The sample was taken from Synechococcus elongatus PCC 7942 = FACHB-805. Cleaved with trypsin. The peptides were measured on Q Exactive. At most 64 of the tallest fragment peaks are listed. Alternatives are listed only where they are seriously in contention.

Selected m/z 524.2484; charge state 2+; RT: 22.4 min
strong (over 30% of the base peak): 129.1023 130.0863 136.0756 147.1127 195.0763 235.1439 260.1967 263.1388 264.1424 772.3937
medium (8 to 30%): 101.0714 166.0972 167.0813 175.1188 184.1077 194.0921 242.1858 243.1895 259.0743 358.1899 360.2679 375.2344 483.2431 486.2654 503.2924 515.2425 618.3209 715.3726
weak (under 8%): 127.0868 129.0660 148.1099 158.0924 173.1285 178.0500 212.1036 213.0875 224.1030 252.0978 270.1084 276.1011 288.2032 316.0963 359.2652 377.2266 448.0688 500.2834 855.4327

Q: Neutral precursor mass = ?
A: Take the m/z, subtract 1.00728, multiply what remains by 2, and you get 1046.482 Da.

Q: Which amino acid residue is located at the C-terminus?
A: The residue is arginine (R).

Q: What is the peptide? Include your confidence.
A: QM[+15.9949]GPDQSLR
Assignment confidence: 99%

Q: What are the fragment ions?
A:
  175.1188 y1
  288.2032 y2
  375.2344 y3
  503.2924 y4
  618.3209 y5
  715.3726 y6
  358.1899 y6^2
  772.3937 y7
  276.1011 b2
  158.0924 y1-17
  486.2654 y4-17
  855.4327 y8-64
  212.1036 b2-64
  259.0743 b2-17
  316.0963 b3-17
  101.0714 a1
  515.2425 p-18^2
  270.1084 internal GPD

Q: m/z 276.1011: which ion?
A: Peak m/z 276.1011 -> b2: the first 2 residues (QM), charge 1+.

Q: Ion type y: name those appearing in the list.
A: y1, y2, y3, y4, y5, y6 and y7.